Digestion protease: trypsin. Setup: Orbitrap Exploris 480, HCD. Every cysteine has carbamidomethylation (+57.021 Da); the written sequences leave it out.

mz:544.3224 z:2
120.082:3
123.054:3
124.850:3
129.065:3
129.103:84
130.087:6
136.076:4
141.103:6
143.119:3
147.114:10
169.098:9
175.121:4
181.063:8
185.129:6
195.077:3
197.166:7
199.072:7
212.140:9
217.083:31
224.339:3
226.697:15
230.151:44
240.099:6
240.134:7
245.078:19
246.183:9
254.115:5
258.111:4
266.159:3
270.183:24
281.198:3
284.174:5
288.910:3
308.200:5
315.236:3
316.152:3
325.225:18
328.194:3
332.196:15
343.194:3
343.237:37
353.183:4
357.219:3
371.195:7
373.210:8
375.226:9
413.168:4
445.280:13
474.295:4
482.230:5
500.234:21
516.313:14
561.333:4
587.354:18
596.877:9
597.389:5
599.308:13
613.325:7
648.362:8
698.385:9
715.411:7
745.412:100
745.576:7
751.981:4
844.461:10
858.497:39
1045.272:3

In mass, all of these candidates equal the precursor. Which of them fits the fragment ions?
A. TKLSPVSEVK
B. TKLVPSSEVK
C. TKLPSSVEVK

C
The counts of b and y ions that match are 10 for A, 10 for B and 12 for C.

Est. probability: 99%
Ions assigned:
- y1 +K, 147.114
- y2 +V, 246.183
- y3 +E, 375.226
- y4 +V, 474.295
- y5 +S, 561.333
- y6 +S, 648.362
- y7 +P, 745.412
- y7²⁺, 373.210
- y8 +L, 858.497
- b2 +TK, 230.151
- b3 +L, 343.237
- b7²⁺, 357.219
- y1-H2O, 129.103
- y1-NH3, 130.087
- b2-H2O, 212.140
- b3-H2O, 325.225
- a3, 315.236
- SVE internal, 316.152
- PSSV internal, 371.195
- PSSVE internal, 500.234
- PSSVEV internal, 599.308